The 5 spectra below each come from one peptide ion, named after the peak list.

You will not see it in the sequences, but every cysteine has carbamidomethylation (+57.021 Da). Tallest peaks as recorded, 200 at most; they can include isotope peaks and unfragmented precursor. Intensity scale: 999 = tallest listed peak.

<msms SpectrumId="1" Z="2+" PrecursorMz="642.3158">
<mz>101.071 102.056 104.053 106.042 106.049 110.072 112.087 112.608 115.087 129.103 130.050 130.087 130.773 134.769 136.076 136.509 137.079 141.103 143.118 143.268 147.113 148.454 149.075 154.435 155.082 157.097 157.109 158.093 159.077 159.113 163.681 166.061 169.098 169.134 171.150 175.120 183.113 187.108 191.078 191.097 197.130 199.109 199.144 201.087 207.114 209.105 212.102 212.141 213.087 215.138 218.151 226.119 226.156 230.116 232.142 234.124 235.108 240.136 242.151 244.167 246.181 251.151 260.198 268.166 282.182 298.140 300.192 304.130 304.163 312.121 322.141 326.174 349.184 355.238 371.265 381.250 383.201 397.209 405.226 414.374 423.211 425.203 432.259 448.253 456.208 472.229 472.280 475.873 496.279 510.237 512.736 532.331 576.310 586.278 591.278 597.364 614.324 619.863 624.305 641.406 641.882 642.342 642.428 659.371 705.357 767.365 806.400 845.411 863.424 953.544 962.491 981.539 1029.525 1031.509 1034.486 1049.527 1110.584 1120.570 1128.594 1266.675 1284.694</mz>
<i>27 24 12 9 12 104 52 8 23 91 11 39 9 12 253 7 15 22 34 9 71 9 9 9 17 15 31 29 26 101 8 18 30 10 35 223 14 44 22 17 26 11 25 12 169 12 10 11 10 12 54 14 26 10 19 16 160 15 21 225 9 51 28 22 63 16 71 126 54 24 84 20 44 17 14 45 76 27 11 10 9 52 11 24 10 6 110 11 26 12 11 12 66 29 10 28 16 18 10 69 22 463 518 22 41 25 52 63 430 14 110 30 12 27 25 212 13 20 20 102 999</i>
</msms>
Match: YASVGTEQVSSR - 99%
Precursor error: +1.3 ppm | Bond coverage: 10 of 11 | Taxon: Streptomyces rimosus | Neutral mass: 1282.617 Da
Fragment annotation: 101.071 imm(Q), 102.056 imm(E), 112.087 imm(R-NH3), 136.076 imm(Y), 137.079 imm(Y) isotope, 157.109 y1-H2O, 158.093 y1-NH3, 175.120 y1, 207.114 a2, 235.108 b2, 304.130 b3-H2O, 322.141 b3, 349.184 y3, 423.211 y8-H2O++, 448.253 y4, 576.310 y5, 705.357 y6, 806.400 y7, 845.411 y8-H2O, 863.424 y8, 962.491 y9, 1031.509 y10-H2O, 1049.527 y10, 1120.570 y11

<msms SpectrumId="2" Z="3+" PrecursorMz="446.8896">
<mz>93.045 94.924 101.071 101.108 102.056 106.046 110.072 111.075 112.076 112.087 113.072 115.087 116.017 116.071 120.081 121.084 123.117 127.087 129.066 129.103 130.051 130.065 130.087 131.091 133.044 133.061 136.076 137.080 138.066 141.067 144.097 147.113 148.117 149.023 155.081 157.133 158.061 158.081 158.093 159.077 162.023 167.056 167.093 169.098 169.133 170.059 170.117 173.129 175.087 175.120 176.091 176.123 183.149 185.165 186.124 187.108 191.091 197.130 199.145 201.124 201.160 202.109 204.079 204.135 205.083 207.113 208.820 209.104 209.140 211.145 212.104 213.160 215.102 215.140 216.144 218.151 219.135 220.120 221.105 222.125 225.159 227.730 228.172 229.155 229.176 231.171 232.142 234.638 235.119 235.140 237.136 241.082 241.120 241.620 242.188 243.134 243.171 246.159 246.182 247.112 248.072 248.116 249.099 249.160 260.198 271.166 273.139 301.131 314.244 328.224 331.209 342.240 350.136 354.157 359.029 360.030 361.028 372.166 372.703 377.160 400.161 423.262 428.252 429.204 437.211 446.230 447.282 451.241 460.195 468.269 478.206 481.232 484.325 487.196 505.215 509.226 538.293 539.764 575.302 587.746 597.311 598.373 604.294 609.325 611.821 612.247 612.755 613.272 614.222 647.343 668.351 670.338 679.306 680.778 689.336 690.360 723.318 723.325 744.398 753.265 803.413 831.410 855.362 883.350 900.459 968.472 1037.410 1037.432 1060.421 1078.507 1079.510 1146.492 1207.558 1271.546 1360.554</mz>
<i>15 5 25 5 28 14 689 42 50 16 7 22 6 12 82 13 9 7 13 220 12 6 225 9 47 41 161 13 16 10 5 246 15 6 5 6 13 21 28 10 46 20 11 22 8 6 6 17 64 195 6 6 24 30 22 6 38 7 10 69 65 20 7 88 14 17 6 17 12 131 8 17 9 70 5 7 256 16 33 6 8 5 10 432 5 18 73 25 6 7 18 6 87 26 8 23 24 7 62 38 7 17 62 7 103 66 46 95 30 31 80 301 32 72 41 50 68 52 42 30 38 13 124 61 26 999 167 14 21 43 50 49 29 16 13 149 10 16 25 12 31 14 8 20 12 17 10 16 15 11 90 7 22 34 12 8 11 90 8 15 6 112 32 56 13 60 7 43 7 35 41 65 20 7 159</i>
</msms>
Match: LEQHYAEHVGR - 99%
Precursor error: -0.5 ppm | Bond coverage: 9 of 10 | Taxon: Streptomyces rimosus | Neutral mass: 1337.647 Da
Fragment annotation: 101.071 imm(Q), 102.056 imm(E), 110.072 imm(H), 111.075 imm(H) isotope, 112.087 imm(R-NH3), 136.076 imm(Y), 137.080 imm(Y) isotope, 158.093 y1-NH3, 175.120 y1, 176.123 y1 isotope, 215.140 a2, 216.144 a2 isotope, 232.142 y2, 234.638 y4++, 235.140 y4++ isotope, 243.134 b2, 331.209 y3, 372.166 HYA internal, 451.241 y4-NH3, 468.269 y4, 539.764 y9-H2O++, 597.311 y5, 668.351 y6, 831.410 y7, 968.472 y8, 1079.510 y9-NH3, 1207.558 y10-H2O

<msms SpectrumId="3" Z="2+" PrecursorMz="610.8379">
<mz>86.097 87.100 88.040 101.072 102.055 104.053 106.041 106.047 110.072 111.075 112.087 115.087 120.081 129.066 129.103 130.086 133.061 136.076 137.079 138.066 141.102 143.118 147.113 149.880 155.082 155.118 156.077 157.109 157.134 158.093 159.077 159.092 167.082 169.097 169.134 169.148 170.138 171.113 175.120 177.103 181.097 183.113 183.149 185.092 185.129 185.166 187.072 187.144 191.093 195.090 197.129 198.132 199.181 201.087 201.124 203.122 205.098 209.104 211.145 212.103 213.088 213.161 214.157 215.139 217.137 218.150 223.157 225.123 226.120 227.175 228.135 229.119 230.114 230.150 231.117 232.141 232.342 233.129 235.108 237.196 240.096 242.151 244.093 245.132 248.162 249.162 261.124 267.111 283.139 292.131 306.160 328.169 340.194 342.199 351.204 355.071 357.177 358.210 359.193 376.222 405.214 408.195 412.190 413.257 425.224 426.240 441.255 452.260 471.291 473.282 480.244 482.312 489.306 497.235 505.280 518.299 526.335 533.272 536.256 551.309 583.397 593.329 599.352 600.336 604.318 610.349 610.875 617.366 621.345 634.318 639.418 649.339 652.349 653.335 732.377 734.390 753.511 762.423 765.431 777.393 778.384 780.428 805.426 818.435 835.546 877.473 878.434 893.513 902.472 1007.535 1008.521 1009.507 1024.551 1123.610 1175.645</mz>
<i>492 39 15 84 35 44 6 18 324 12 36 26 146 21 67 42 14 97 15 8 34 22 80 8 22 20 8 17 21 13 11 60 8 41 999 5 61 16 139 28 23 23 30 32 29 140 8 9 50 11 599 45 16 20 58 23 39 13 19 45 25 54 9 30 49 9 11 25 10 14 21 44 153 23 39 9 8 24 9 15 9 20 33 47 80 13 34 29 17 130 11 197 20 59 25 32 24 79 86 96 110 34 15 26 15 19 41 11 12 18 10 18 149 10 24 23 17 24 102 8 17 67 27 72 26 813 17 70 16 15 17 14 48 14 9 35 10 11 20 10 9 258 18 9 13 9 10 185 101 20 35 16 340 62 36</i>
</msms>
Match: PVMLYQIQTK - 99%
Precursor error: -1.8 ppm | Bond coverage: 9 of 9 | Taxon: Streptomyces rimosus | Neutral mass: 1219.661 Da
Fragment annotation: 86.097 imm(L/I), 87.100 imm(L/I) isotope, 101.072 imm(Q), 104.053 imm(M), 129.103 y1-H2O, 130.086 y1-NH3, 136.076 imm(Y), 137.079 imm(Y) isotope, 147.113 y1, 169.134 a2, 170.138 a2 isotope, 197.129 b2, 198.132 b2 isotope, 203.122 VM-CO internal, 212.103 QT-H2O internal, 214.157 QI-CO internal, 217.137 ML-CO internal, 230.114 QT internal, 230.150 y2-H2O, 231.117 VM internal, 242.151 QI internal, 245.132 ML internal, 248.162 y2, 292.131 YQ internal, 328.169 b3, 358.210 y3-H2O, 359.193 y3-NH3, 376.222 y3, 405.214 LYQ internal, 408.195 MLY internal, 413.257 a4, 441.255 b4, 471.291 y4-H2O, 489.306 y4, 518.299 LYQI internal, 533.272 YQIQ internal, 536.256 MLYQ internal, 599.352 y5-H2O, 600.336 y5-NH3, 604.318 b5, 617.366 y5, 732.377 b6, 762.423 y6-H2O, 780.428 y6, 893.513 y7, 1007.535 y8-NH3, 1024.551 y8, 1123.610 y9

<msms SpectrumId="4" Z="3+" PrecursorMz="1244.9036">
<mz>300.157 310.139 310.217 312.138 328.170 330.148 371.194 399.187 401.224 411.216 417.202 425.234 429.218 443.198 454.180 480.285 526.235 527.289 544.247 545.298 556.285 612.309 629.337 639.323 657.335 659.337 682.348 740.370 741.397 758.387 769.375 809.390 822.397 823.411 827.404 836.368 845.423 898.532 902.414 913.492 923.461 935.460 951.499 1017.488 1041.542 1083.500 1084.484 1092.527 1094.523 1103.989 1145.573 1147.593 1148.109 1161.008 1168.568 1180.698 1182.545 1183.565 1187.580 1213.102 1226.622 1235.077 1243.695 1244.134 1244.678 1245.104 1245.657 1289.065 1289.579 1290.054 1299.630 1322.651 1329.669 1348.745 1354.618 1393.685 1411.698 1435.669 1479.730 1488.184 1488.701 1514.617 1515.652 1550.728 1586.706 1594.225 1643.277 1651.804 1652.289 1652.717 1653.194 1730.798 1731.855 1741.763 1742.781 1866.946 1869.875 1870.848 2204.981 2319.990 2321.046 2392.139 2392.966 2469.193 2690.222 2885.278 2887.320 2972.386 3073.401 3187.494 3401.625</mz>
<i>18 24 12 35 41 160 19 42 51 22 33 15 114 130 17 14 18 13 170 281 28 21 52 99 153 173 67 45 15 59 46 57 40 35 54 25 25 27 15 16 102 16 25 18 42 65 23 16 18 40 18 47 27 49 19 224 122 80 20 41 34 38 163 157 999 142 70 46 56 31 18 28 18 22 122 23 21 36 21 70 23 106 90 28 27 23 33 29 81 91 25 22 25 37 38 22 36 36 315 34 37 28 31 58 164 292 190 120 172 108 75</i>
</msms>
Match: TPMVDLTSPVLGEAN(+0.98)GYDKNICGDVCTYNPTEAK via the M+2 peak - 90%
Bond coverage: 20 of 33 | Taxon: Streptomyces rimosus | Neutral mass: 3731.689 Da (M+2 peak)
Fragment annotation: 300.157 LGE internal, 310.217 PVL internal, 312.138 b3-H2O, 328.170 PMV internal, 330.148 b3, 371.194 LGEA internal, 401.224 a4, 411.216 b4-H2O, 417.202 DLTS internal, 429.218 b4, 443.198 PMVD internal, 526.235 b5-H2O, 527.289 y5-H2O, 544.247 b5, 545.298 y5, 556.285 PMVDL internal, 629.337 a6, 639.323 b6-H2O, 657.335 b6, 659.337 y6, 740.370 b7-H2O, 758.387 b7, 822.397 y7, 827.404 b8-H2O, 845.423 b8, 923.461 y8, 1041.542 b10, 1083.500 y9, 1182.545 y10, 1289.065 y23++, 1322.651 b13-H2O, 1354.618 y12, 1393.685 b14-H2O, 1411.698 b14, 1514.617 y13, 1594.225 y29++, 1643.277 y30-NH3++, 1741.763 y15, 1742.781 y15 isotope, 1869.875 y16, 2204.981 y19, 2319.990 y20, 2690.222 y24, 3187.494 y29, 3401.625 y31

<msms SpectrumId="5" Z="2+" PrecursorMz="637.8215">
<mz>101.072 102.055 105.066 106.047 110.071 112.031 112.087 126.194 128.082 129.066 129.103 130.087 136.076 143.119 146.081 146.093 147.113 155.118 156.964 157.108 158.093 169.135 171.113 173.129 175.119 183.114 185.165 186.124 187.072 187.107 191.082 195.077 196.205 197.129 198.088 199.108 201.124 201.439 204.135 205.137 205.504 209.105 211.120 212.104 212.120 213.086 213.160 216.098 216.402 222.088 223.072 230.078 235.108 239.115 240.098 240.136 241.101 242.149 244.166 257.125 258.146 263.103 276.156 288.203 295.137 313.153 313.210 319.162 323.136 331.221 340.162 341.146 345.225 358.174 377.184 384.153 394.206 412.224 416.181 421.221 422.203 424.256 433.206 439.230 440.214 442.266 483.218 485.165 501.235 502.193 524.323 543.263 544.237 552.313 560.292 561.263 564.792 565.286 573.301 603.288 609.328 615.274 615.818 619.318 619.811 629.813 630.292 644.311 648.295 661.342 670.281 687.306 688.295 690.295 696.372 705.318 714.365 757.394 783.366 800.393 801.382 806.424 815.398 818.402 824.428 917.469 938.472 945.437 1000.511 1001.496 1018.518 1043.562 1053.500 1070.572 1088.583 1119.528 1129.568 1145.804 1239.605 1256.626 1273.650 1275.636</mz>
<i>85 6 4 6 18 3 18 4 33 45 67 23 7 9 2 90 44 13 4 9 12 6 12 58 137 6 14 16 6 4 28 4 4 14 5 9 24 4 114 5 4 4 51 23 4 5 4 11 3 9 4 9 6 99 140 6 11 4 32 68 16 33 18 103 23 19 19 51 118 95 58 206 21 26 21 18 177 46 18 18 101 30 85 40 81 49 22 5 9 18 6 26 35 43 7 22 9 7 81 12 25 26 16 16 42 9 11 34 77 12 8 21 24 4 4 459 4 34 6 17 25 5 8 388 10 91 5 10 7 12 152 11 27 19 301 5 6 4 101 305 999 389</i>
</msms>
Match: QQTVLGSQNN(+0.98)GK - 99%
Precursor error: +1.7 ppm | Bond coverage: 10 of 11 | Taxon: Streptomyces rimosus | Neutral mass: 1273.628 Da
Fragment annotation: 101.072 a1, 129.103 y1-H2O, 130.087 y1-NH3, 147.113 y1, 186.124 y2-H2O, 187.107 y2-NH3, 204.135 y2, 205.137 y2 isotope, 239.115 b2-H2O, 240.098 b2-NH3, 240.136 LGS-H2O internal, 241.101 b2-NH3 isotope, 257.125 b2, 258.146 LGS internal, 319.162 y3, 340.162 b3-H2O, 341.146 b3-NH3, 358.174 b3, 416.181 y4-NH3, 433.206 y4, 439.230 b4-H2O, 440.214 b4-NH3, 442.266 QTVL internal, 544.237 y5-NH3, 552.313 b5-H2O, 561.263 y5, 564.792 y11-H2O++, 630.292 y6-H2O, 648.295 y6, 687.306 y7-H2O, 688.295 y7-NH3, 696.372 b7-H2O, 705.318 y7, 800.393 y8-H2O, 801.382 y8-NH3, 818.402 y8, 824.428 b8-H2O, 917.469 y9, 938.472 b9-H2O, 1000.511 y10-H2O, 1001.496 y10-NH3, 1018.518 y10, 1053.500 b10-H2O

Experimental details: The sample material stems from Streptomyces rimosus subsp. rimosus. Proteins were subjected to digestion with trypsin. What were the spectra measured on? Q Exactive HF. Charge deconvolution was applied to those fragments whose charge was readable.